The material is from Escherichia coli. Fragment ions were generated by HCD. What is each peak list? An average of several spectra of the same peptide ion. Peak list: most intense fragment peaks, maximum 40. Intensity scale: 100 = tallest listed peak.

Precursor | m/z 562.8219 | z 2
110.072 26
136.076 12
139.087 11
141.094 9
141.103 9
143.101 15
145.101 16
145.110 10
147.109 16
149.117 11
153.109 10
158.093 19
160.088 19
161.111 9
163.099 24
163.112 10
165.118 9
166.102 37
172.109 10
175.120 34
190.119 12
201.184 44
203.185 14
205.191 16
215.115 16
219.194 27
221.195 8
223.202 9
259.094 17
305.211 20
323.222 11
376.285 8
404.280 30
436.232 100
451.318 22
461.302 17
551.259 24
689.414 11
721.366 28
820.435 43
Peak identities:
175.12	y1 +R
436.23	y4 +GFG
551.26	y5 +N[+0.9840]
721.37	y7 +GI
404.28	b1 +[+304.2054]-V
461.30	b2 +G
689.41	b4 +IN[+0.9840]
158.09	y1-NH3
215.12	y2-NH3
376.29	a1
305.21	tag ion
Peptide matches:
- [+304.2054]-VGIN[+0.9840]GFGR	99%
Mods: an iTRAQ 8-plex tag on the N-terminus and deamidation on N4 | Chemical formula: C43[13C]7H81N14[15N]O14 | Monoisotopic mass: 1123.6293 Da | Explained intensity: 39% | Backbone bonds with an ion: 5 of 7 | From protein: Glyceraldehyde-3-phosphate dehydrogenase A (gapA, P0A9B2) | Position in protein: 5-12 | Order taken from the database: G5-G7